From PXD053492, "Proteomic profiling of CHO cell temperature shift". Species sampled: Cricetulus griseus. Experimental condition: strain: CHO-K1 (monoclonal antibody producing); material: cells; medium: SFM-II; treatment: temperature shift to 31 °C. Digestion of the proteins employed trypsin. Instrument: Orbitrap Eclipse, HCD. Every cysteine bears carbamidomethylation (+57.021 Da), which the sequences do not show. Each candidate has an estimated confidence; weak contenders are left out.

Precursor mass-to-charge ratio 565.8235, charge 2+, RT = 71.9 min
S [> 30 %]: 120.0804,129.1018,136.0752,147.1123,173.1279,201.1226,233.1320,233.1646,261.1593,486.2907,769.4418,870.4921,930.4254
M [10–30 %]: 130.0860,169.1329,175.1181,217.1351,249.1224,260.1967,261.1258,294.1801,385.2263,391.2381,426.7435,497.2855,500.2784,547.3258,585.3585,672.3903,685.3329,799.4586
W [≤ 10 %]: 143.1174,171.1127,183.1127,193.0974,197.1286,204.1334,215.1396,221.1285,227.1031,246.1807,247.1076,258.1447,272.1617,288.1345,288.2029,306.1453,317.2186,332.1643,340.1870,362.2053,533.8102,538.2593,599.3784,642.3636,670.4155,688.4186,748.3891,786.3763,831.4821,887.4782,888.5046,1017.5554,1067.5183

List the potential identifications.
IFTPSPEIVK (confidence 0.99)

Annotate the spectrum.
870.49 -> y8; 120.08 -> immonium F; 769.44 -> y7; 129.10 -> y1-H2O; 261.16 -> b2; 147.11 -> y1; 233.16 -> a2; 130.09 -> y1-NH3; 426.74 -> y8-H2O++; 385.23 -> y7++; 500.28 -> y9-H2O++; 585.36 -> y5; 672.39 -> y6; 362.21 -> b3; 340.19 -> int(PEI); 246.18 -> y2; 1017.56 -> y9

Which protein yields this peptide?
Polynucleotide phosphorylase 1 (H671_1g2803, A0A061IPL2), residues 282 to 291; the same sequence is also encoded elsewhere (other genes: 2).

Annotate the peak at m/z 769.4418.
m/z 769.4418 is labelled y7, which refers to the last 7 residues (PSPEIVK), charge 1+.